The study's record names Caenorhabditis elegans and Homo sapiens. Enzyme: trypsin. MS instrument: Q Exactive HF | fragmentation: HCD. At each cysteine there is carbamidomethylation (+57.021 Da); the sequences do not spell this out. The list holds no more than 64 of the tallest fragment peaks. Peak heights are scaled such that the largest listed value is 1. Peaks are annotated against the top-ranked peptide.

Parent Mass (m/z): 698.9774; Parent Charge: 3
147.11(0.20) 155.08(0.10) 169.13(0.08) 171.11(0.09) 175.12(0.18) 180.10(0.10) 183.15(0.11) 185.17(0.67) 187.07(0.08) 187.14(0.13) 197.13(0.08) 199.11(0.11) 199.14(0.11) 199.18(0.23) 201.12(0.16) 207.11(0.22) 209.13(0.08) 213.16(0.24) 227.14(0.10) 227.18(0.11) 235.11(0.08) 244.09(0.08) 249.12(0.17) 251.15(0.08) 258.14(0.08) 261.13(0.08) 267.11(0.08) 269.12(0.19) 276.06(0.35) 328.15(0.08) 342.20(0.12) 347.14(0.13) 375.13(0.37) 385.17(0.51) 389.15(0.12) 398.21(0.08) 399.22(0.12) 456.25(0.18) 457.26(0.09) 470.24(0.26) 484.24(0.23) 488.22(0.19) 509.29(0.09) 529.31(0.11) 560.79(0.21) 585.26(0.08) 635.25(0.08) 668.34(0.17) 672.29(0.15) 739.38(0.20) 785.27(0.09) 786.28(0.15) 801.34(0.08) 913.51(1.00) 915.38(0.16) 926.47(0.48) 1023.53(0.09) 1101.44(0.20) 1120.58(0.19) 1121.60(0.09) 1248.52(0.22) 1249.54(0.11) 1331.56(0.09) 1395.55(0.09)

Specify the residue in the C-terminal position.
Lysine, symbol K.

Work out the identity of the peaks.
- 147.11: y1
- 185.17: a2
- 207.11: y3++
- 213.16: b2
- 258.14: y2-H2O
- 375.13: int(CDV)
- 389.15: int(LCD)
- 470.24: y4
- 488.22: b4
- 585.26: y5
- 672.29: y6
- 801.34: y7
- 915.38: y8
- 1101.44: y10
- 1248.52: y11
- 1331.56: y12-CH4SO
- 1395.55: y12

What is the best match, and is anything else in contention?
VLCDVIM[Oxidation]FGENESDGHEK
Posterior probability: 0.99

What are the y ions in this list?
y1, y3, y4, y5, y6, y7, y8, y10, y11 and y12.

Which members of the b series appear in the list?
b2 and b4.

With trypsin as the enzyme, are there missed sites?
No missed sites.

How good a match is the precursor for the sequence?
The calculated m/z comes out at 698.9751, for an error of +3.3 ppm.